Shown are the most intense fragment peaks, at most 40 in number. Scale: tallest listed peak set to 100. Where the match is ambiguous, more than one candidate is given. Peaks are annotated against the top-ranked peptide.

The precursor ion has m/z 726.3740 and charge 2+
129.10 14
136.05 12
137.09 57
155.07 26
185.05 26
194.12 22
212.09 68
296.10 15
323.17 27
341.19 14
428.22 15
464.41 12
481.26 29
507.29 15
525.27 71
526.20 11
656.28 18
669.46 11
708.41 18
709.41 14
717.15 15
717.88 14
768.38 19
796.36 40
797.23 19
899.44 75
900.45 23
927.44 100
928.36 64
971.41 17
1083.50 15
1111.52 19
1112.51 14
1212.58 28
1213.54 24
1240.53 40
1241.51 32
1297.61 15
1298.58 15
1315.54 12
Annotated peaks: 137.09 (y1-H2O), 155.07 (y1), 194.12 (y2-H2O), 212.09 (y2), 323.17 (y3-H2O), 341.19 (y3), 428.22 (y4), 464.41 (b8^2), 481.26 (b4), 507.29 (y5-H2O), 525.27 (y5), 526.20 (y5 iso1), 656.28 (y6), 717.15 (precursor-H2O^2), 768.38 (a7), 796.36 (b7), 797.23 (b7 iso1), 899.44 (a8), 927.44 (b8), 928.36 (b8 iso1), 971.41 (y9), 1083.50 (a10), 1111.52 (b10), 1112.51 (b10 iso1), 1212.58 (a11), 1240.53 (b11), 1241.51 (b11 iso1), 1297.61 (b12), 1298.58 (b12 iso1)
Rank 1: ISNR(+10)PAFMPSEGK(+8)
Confidence: tentative
Alternative assignments: LSNR(+10)PAFMPSEGK(+8) (tentative)
Leucine and isoleucine cannot be told apart here.
Precursor neutral mass: 1450.733 Da

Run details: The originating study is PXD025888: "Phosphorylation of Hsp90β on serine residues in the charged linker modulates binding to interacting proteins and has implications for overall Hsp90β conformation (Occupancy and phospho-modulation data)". The sample material stems from Homo sapiens. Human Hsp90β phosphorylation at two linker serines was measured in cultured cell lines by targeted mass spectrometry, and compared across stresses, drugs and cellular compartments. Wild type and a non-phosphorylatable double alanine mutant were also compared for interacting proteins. The mass spectrometer was Orbitrap Fusion. Fragment masses are of low resolution, good to about 0.5 m/z.